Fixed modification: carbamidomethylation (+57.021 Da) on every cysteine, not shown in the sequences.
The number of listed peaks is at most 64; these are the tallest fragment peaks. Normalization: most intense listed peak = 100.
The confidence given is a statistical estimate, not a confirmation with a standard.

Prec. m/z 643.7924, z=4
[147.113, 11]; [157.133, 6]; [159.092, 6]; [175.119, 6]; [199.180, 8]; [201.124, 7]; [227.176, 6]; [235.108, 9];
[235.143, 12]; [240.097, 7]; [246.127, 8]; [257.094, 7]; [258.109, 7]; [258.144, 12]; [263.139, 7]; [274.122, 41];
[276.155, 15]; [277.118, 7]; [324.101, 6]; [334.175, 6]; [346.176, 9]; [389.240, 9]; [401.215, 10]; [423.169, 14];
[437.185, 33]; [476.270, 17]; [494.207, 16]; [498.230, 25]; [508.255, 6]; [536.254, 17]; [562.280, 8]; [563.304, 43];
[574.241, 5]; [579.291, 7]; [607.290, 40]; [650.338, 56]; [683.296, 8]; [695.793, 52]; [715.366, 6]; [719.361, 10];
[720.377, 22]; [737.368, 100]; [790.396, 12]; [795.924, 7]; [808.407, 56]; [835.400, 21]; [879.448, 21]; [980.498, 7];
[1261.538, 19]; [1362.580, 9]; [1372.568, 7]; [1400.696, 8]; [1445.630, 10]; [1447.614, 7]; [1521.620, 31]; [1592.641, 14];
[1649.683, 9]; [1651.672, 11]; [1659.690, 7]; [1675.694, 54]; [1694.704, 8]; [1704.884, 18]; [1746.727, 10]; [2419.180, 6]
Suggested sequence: LCYVALDFEQEMATAASSSSLEK and a sodium ion in place of a proton (+21.982 Da), position not fixed by the fragments [very likely]
Assignments:
ion	m/z
y1	147.113
int. SL	201.124
int. YV-CO	235.143
int. QE-H2O	240.097
a2	246.127
int. QE	258.109
y2-H2O	258.144
int. YV	263.139
b2	274.122
y2	276.155
int. CY	324.101
int. YVA	334.175
y3	389.240
int. CYV	423.169
b3	437.185
y4	476.270
int. CYVA	494.207
a4	508.255
b4	536.254
y5	563.304
b5	607.290
y6	650.338
y7-H2O	719.361
b6	720.377
y7	737.368
y8-H2O	790.396
y8	808.407
b7	835.400
y9	879.448
y10	980.498
b10	1261.538
b11-H2O	1372.568
b12	1521.620
b14-H2O	1675.694
b15-H2O	1746.727

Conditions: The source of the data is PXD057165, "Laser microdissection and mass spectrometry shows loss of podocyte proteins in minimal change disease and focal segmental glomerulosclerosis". The sample was sourced from Homo sapiens. Protein cleavage by trypsin. The measurements were made on Q Exactive.